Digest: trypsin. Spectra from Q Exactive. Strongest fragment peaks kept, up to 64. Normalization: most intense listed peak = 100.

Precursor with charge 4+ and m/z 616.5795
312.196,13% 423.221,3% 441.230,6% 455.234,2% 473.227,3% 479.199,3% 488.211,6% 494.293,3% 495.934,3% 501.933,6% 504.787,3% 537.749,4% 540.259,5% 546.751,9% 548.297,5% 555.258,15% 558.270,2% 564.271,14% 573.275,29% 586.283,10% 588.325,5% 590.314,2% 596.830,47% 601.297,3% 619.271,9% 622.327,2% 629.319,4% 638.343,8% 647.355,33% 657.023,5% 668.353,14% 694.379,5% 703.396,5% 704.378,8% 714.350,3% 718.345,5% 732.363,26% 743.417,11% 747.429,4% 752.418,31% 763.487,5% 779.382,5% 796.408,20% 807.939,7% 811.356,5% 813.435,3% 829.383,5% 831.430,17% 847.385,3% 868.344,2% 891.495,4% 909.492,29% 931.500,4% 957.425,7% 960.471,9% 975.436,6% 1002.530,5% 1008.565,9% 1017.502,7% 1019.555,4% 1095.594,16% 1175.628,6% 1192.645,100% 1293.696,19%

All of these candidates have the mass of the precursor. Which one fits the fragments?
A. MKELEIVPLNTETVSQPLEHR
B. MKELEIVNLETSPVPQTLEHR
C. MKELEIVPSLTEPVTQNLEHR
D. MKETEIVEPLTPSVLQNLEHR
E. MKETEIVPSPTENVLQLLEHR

Pick D, MKETEIVEPLTPSVLQNLEHR. In terms of matched b and y ions, the counts are 0 for A, 0 for B, 2 for C, 16 for D and 3 for E.

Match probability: 0.99
Fragment assignments:
- int ETEI, 473.227
- y8++, 504.787
- y9++, 548.297
- y10++, 596.830
- b5, 619.271
- y11-H2O++, 638.343
- y11++, 647.355
- y5, 668.353
- b6-H2O, 714.350
- b6, 732.363
- y13-H2O++, 743.417
- y13++, 752.418
- y6-NH3, 779.382
- y6, 796.408
- y14-H2O++, 807.939
- b7, 831.430
- y7-H2O, 891.495
- y7, 909.492
- b8, 960.471
- y8, 1008.565
- y9, 1095.594
- y10-NH3, 1175.628
- y10, 1192.645
- y11, 1293.696